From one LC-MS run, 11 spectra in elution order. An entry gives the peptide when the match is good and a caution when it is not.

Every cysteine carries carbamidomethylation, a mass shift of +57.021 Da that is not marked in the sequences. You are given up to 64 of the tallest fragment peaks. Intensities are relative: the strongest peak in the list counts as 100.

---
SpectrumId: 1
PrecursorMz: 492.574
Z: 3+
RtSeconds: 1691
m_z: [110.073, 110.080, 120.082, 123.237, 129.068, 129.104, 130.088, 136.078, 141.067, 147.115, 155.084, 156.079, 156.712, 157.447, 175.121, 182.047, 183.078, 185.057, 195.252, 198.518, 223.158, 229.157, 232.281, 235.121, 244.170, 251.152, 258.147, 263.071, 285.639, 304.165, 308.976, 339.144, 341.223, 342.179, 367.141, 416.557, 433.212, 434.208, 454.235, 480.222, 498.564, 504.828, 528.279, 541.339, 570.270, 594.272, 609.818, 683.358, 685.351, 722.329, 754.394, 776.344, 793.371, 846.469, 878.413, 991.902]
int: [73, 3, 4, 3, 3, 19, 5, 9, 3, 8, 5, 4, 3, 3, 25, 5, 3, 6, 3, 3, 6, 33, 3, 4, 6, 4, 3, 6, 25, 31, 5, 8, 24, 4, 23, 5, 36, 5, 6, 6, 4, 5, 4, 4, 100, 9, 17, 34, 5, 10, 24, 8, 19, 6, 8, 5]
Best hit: N(+0.98)NHLNQAIHEER - 70% / NN(+0.98)HLNQAIHEER - 30%
Precursor neutral mass: 1474.700 Da
Ion assignments for the first candidate: 110.073 -> imm(H) | 175.121 -> y1 | 223.158 -> int HL-CO | 251.152 -> int HL | 285.639 -> y4(2+) | 304.165 -> y2 | 339.144 -> a3 | 342.179 -> y5(2+) | 367.141 -> b3 | 433.212 -> y3 | 454.235 -> y11(3+) | 480.222 -> b4 | 570.270 -> y4 | 594.272 -> b5 | 683.358 -> y5 | 722.329 -> b6 | 754.394 -> y6 | 776.344 -> b7-NH3 | 793.371 -> b7

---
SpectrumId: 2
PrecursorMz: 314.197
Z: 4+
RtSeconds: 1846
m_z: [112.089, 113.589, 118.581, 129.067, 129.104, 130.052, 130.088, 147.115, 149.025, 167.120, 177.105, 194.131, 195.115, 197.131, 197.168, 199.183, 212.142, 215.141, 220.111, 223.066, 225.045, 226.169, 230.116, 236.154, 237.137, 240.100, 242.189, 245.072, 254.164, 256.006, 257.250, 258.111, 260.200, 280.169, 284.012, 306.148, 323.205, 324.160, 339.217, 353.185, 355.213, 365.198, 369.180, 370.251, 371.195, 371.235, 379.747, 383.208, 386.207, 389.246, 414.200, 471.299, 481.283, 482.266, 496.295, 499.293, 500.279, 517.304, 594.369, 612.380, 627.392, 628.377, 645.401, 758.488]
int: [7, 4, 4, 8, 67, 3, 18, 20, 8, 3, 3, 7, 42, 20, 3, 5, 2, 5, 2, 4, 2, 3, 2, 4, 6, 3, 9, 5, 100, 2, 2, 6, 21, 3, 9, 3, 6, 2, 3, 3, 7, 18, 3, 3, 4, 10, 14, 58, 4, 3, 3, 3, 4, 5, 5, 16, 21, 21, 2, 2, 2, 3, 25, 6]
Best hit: RPEILKQEIK - 99%
Calculated mass: 1252.7503 Da
Intensity explained: 74%
Bonds covered: 8 of 9
Precursor neutral mass: 1252.759 Da
Ion assignments: 112.089 -> imm(R-NH3) | 118.581 -> b2-H2O(2+) | 129.104 -> y1-H2O | 130.088 -> y1-NH3 | 147.115 -> y1 | 226.169 -> a2 | 230.116 -> int QE-CO | 236.154 -> b2-H2O | 237.137 -> b2-NH3 | 240.100 -> int QE-H2O | 242.189 -> y2-H2O | 254.164 -> b2 | 258.111 -> int QE | 260.200 -> y2 | 323.205 -> y5(2+) | 353.185 -> int QEI-H2O | 355.213 -> a3 | 365.198 -> b3-H2O | 370.251 -> int LKQ | 371.195 -> int QEI | 371.235 -> y3-H2O | 379.747 -> y6(2+) | 383.208 -> b3 | 386.207 -> int KQE | 389.246 -> y3 | 496.295 -> b4 | 499.293 -> y4-H2O | 500.279 -> y4-NH3 | 517.304 -> y4 | 627.392 -> y5-H2O | 628.377 -> y5-NH3 | 645.401 -> y5 | 758.488 -> y6

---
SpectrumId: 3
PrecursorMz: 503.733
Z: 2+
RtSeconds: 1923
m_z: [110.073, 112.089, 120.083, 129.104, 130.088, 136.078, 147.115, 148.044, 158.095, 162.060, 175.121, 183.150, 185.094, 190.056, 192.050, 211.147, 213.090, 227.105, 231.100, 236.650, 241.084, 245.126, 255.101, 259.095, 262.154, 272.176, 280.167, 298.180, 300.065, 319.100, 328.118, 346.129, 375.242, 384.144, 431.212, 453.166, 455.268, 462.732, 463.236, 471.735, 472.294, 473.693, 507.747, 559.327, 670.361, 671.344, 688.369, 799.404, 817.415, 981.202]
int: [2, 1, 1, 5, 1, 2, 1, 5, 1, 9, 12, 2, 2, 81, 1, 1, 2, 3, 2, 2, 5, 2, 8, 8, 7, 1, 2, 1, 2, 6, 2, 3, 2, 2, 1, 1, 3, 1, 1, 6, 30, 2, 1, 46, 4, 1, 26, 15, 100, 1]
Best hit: (+42.01)-M(+15.99)EESPLSR - 99%
Calculated mass: 1005.4437 Da
Intensity explained: 92%
Bonds covered: 7 of 7
Precursor neutral mass: 1005.451 Da
Ion assignments: 112.089 -> imm(R-NH3) | 158.095 -> y1-NH3 | 162.060 -> a1 | 175.121 -> y1 | 183.150 -> int PL-CO | 185.094 -> int SP | 190.056 -> b1 | 211.147 -> int PL | 231.100 -> int EE-CO | 236.650 -> y4(2+) | 241.084 -> int EE-H2O | 245.126 -> y2-NH3 | 255.101 -> b2-CH4SO | 259.095 -> int EE | 262.154 -> y2 | 280.167 -> y5(2+) | 298.180 -> int SPL | 319.100 -> b2 | 328.118 -> int EES-H2O | 346.129 -> int EES | 375.242 -> y3 | 384.144 -> b3-CH4SO | 455.268 -> y4-NH3 | 471.735 -> precursor-CH4SO(2+) | 472.294 -> y4 | 559.327 -> y5 | 670.361 -> y6-H2O | 671.344 -> y6-NH3 | 688.369 -> y6 | 799.404 -> y7-H2O | 817.415 -> y7

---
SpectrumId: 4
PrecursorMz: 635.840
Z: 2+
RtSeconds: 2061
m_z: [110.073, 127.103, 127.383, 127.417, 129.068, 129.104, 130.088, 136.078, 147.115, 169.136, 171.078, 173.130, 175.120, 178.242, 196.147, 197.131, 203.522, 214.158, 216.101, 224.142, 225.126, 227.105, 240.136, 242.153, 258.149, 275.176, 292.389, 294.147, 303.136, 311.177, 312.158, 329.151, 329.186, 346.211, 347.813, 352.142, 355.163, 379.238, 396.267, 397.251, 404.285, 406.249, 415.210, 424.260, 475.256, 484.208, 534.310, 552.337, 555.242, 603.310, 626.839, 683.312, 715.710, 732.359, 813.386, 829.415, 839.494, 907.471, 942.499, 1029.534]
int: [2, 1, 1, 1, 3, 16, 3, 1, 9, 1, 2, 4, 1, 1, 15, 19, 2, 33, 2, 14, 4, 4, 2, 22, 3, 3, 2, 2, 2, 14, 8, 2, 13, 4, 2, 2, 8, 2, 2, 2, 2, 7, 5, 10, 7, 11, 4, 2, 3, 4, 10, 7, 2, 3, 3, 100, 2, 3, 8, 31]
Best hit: QLSLPQ(+0.98)QEAQK - 85% / QLSLPQQ(+0.98)EAQK - 15%
Calculated mass: 1269.6565 Da
Intensity explained: 77%
Bonds covered: 8 of 10
Precursor neutral mass: 1269.665 Da
Ion assignments for the first candidate: 129.104 -> y1-H2O | 130.088 -> y1-NH3 | 147.115 -> y1 | 214.158 -> a2 | 224.142 -> b2-H2O | 225.126 -> b2-NH3 | 227.105 -> int PQ(+0.98) | 242.153 -> b2 | 258.149 -> y2-NH3 | 275.176 -> y2 | 311.177 -> b3-H2O | 312.158 -> b3-NH3 | 329.151 -> int QEA | 329.186 -> b3 | 346.211 -> y3 | 355.163 -> int PQ(+0.98)Q | 415.210 -> y7(2+) | 424.260 -> b4-H2O | 475.256 -> y4 | 484.208 -> int PQ(+0.98)QE | 626.839 -> precursor-H2O(2+) | 683.312 -> int PQ(+0.98)QEAQ | 732.359 -> y6 | 829.415 -> y7 | 942.499 -> y8 | 1029.534 -> y9

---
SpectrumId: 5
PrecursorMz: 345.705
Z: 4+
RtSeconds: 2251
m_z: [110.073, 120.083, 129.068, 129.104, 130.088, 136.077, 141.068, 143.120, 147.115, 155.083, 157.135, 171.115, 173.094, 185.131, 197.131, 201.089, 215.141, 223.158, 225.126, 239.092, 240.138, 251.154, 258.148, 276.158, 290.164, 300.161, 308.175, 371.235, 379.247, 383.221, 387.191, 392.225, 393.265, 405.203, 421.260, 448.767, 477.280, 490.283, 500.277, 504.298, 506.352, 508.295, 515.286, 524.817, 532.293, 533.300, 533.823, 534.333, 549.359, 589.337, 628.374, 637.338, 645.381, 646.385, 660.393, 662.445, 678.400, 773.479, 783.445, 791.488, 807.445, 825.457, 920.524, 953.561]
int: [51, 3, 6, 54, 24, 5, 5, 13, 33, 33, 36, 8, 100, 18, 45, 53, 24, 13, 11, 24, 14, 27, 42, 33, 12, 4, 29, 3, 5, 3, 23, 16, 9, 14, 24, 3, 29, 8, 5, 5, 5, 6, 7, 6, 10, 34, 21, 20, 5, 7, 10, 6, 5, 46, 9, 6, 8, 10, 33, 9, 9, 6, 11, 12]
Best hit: LAELGLHLKEEK - 99%
Calculated mass: 1378.7820 Da
Intensity explained: 72%
Bonds covered: 10 of 11
Precursor neutral mass: 1378.791 Da
Ion assignments: 110.073 -> imm(H) | 129.104 -> y1-H2O | 130.088 -> y1-NH3 | 143.120 -> int LG-CO | 147.115 -> y1 | 157.135 -> a2 | 171.115 -> int LG | 173.094 -> int AE-CO | 185.131 -> b2 | 201.089 -> int AE | 223.158 -> int LH-CO | 251.154 -> int LH | 258.148 -> y2-H2O | 276.158 -> y2 | 300.161 -> int ELG | 308.175 -> int GLH | 371.235 -> int LKE | 379.247 -> int HLK | 383.221 -> y6-H2O(2+) | 387.191 -> y3-H2O | 392.225 -> y6(2+) | 405.203 -> y3 | 421.260 -> int LGLH | 448.767 -> y7(2+) | 477.280 -> y8(2+) | 500.277 -> int LKEE | 508.295 -> int HLKE | 515.286 -> y4-H2O | 524.817 -> y9-H2O(2+) | 533.300 -> y4 | 533.823 -> y9(2+) | 589.337 -> y10-H2O(2+) | 628.374 -> y5-H2O | 646.385 -> y5 | 783.445 -> y6 | 953.561 -> y8

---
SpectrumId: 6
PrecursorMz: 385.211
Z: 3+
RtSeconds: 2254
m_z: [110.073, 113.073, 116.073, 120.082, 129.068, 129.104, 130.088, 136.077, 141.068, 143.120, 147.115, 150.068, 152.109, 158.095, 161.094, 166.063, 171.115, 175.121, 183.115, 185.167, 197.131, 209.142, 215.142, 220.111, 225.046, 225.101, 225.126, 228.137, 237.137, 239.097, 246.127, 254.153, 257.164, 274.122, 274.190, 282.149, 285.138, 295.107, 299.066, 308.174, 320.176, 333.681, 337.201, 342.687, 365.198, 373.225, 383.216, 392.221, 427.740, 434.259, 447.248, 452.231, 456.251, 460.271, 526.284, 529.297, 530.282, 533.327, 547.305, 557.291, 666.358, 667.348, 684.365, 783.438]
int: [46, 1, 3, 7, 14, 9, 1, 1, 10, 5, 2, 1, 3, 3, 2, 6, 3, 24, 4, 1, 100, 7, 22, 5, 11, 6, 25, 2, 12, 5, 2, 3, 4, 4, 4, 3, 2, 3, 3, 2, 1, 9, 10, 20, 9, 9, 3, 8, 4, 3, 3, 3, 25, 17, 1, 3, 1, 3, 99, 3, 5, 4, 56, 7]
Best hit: ELGAVHSWVR - 99%
Calculated mass: 1152.6040 Da
Intensity explained: 67%
Bonds covered: 8 of 9
Precursor neutral mass: 1152.611 Da
Ion assignments: 110.073 -> imm(H) | 129.068 -> int GA | 143.120 -> int LG-CO | 158.095 -> y1-NH3 | 171.115 -> int LG | 175.121 -> y1 | 209.142 -> int VH-CO | 215.142 -> a2 | 225.101 -> int HS | 225.126 -> b2-H2O | 228.137 -> int GAV | 237.137 -> int VH | 246.127 -> int SW-CO | 257.164 -> y2-NH3 | 274.122 -> int SW | 274.190 -> y2 | 282.149 -> b3-H2O | 308.174 -> int AVH | 333.681 -> y5-H2O(2+) | 342.687 -> y5(2+) | 365.198 -> int GAVH | 383.216 -> y6-H2O(2+) | 392.221 -> y6(2+) | 427.740 -> y7(2+) | 447.248 -> y8-H2O(2+) | 456.251 -> y8(2+) | 460.271 -> y3 | 529.297 -> y4-H2O | 530.282 -> y4-NH3 | 547.305 -> y4 | 666.358 -> y5-H2O | 684.365 -> y5 | 783.438 -> y6

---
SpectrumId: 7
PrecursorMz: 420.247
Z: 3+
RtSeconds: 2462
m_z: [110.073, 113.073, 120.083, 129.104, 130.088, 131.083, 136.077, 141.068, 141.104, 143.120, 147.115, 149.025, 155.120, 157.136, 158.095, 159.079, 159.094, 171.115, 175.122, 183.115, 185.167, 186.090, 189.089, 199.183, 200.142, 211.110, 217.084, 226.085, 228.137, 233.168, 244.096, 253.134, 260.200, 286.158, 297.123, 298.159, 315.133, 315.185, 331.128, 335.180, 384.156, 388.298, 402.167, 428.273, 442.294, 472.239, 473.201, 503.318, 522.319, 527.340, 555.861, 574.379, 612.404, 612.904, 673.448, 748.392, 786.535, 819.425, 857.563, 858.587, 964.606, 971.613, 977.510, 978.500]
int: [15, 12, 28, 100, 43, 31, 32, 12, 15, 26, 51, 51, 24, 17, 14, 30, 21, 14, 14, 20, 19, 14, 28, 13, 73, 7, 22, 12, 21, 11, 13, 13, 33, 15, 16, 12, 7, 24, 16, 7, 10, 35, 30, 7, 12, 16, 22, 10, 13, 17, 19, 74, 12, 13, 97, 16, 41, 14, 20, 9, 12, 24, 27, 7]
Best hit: ASENAIVWKIK - 99%
Calculated mass: 1257.7081 Da
Intensity explained: 48%
Bonds covered: 9 of 10
Precursor neutral mass: 1257.719 Da
Ion assignments: 129.104 -> y1-H2O | 130.088 -> y1-NH3 | 131.083 -> a2 | 141.068 -> b2-H2O | 147.115 -> y1 | 159.079 -> b2 | 159.094 -> imm(W) | 260.200 -> y2 | 297.123 -> int ENA-H2O | 315.133 -> int ENA | 331.128 -> int SEN | 384.156 -> b4-H2O | 388.298 -> y3 | 402.167 -> b4 | 428.273 -> int WKI | 473.201 -> b5 | 527.340 -> int IVWK | 574.379 -> y4 | 673.448 -> y5 | 786.535 -> y6 | 971.613 -> y8

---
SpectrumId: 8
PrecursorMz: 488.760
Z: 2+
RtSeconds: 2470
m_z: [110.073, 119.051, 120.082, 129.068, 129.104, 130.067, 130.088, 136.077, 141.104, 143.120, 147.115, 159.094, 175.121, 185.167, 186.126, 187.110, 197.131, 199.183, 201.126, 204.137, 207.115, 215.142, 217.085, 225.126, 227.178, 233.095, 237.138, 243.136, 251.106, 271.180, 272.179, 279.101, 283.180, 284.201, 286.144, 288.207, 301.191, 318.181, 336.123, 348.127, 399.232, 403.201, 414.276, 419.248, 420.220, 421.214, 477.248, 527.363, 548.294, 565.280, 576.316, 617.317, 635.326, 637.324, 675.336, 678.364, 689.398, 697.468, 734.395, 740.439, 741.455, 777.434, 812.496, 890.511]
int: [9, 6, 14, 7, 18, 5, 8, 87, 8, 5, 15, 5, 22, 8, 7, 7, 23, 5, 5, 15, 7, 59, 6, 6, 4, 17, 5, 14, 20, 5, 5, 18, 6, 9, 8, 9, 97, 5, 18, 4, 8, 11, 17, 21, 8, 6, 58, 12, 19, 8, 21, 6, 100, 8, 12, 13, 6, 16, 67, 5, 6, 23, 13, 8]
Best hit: Q(+0.98)IVSEMLR - 90%
Calculated mass: 975.5059 Da
Intensity explained: 31%
Bonds covered: 6 of 7
Precursor neutral mass: 975.505 Da
Ion assignments: 175.121 -> y1 | 215.142 -> a2 | 225.126 -> b2-H2O | 243.136 -> b2 | 271.180 -> y2-NH3 | 288.207 -> y2 | 348.127 -> int SEM | 419.248 -> y3 | 548.294 -> y4 | 617.317 -> y5-H2O | 635.326 -> y5 | 734.395 -> y6

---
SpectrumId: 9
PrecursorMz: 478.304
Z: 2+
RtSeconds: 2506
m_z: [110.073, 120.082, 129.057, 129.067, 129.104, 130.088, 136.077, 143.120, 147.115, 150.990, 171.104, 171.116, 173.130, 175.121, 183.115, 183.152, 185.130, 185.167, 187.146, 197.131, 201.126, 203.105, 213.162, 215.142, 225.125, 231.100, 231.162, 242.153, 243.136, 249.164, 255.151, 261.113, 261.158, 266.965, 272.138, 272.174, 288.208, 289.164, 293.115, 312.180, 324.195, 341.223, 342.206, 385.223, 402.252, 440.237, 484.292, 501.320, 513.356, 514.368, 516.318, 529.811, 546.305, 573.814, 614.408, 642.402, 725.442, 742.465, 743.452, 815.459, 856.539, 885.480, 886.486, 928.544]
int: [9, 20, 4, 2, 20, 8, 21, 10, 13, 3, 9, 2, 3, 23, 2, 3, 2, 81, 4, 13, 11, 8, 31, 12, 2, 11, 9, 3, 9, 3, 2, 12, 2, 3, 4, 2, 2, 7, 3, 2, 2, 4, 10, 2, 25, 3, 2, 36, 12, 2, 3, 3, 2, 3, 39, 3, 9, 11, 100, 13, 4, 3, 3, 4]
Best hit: VIQ(+0.98)IVINR - 99%
Calculated mass: 954.5862 Da
Intensity explained: 56%
Bonds covered: 7 of 7
Precursor neutral mass: 954.593 Da
Ion assignments: 175.121 -> y1 | 185.167 -> a2 | 213.162 -> b2 | 215.142 -> int IQ(+0.98)-CO | 243.136 -> int IQ(+0.98) | 272.138 -> y2-NH3 | 289.164 -> y2 | 324.195 -> b3-H2O | 342.206 -> b3 | 385.223 -> y3-NH3 | 402.252 -> y3 | 484.292 -> y4-NH3 | 501.320 -> y4 | 614.408 -> y5 | 743.452 -> y6 | 856.539 -> y7

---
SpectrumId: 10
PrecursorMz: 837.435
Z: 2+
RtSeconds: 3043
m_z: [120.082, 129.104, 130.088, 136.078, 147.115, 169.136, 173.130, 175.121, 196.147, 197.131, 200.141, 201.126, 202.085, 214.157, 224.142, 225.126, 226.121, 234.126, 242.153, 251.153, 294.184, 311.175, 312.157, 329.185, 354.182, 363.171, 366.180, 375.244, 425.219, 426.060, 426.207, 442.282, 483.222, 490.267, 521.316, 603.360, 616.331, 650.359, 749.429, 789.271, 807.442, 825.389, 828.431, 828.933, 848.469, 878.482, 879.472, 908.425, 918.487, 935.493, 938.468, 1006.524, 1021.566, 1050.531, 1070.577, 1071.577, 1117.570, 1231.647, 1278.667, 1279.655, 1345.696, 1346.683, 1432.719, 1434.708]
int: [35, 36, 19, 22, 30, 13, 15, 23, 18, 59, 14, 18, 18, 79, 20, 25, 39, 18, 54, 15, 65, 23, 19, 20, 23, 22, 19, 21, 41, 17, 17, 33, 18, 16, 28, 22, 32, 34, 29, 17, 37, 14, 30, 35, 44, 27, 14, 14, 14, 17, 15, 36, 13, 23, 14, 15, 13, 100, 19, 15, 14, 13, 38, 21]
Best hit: QLSNPQQEVQ(+0.98)NIFK - 95%
Calculated mass: 1672.8420 Da
Intensity explained: 61%
Bonds covered: 9 of 13
Precursor neutral mass: 1672.855 Da
Ion assignments: 120.082 -> imm(F) | 129.104 -> y1-H2O | 130.088 -> y1-NH3 | 147.115 -> y1 | 173.130 -> int LS-CO | 201.126 -> int LS | 202.085 -> int SN | 214.157 -> a2 | 224.142 -> b2-H2O | 225.126 -> b2-NH3 | 226.121 -> int PQ | 242.153 -> b2 | 294.184 -> y2 | 311.175 -> b3-H2O | 312.157 -> b3-NH3 | 329.185 -> b3 | 354.182 -> int PQQ | 425.219 -> b4-H2O | 426.207 -> b4-NH3 | 483.222 -> int PQQE | 521.316 -> y4 | 616.331 -> y10(2+) | 650.359 -> y5 | 749.429 -> y6 | 828.431 -> precursor-H2O(2+) | 828.933 -> precursor-H2O(2+)+i | 908.425 -> b8-NH3 | 1006.524 -> y8 | 1117.570 -> y9-NH3 | 1231.647 -> y10 | 1345.696 -> y11 | 1432.719 -> y12

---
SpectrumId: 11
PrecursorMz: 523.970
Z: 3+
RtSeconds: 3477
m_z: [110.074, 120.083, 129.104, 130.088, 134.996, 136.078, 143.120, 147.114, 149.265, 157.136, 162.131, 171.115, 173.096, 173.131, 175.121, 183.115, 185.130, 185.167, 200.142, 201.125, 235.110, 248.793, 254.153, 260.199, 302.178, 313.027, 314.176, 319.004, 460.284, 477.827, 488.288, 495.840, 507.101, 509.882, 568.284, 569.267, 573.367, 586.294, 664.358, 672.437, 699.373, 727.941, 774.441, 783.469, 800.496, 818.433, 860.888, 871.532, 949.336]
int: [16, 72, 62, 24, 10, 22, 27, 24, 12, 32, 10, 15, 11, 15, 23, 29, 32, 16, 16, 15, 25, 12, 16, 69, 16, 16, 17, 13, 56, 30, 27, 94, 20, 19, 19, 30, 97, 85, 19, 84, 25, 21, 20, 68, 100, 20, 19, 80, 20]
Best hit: LASQAN(+0.98)IAQVLAELK - 55% / LASQ(+0.98)ANIAQVLAELK - 45%
Precursor neutral mass: 1568.888 Da
Ion assignments for the first candidate: 129.104 -> y1-H2O | 130.088 -> y1-NH3 | 147.114 -> y1 | 157.136 -> a2 | 185.130 -> b2 | 254.153 -> b3-H2O | 260.199 -> y2 | 314.176 -> int LAE | 460.284 -> y4 | 568.284 -> b6-H2O | 569.267 -> b6-NH3 | 573.367 -> y5 | 586.294 -> b6 | 672.437 -> y6 | 699.373 -> b7 | 783.469 -> y7-NH3 | 800.496 -> y7 | 871.532 -> y8

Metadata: This one is from Homo sapiens. Enzyme used for proteolysis: trypsin. Which fragmentation method? HCD.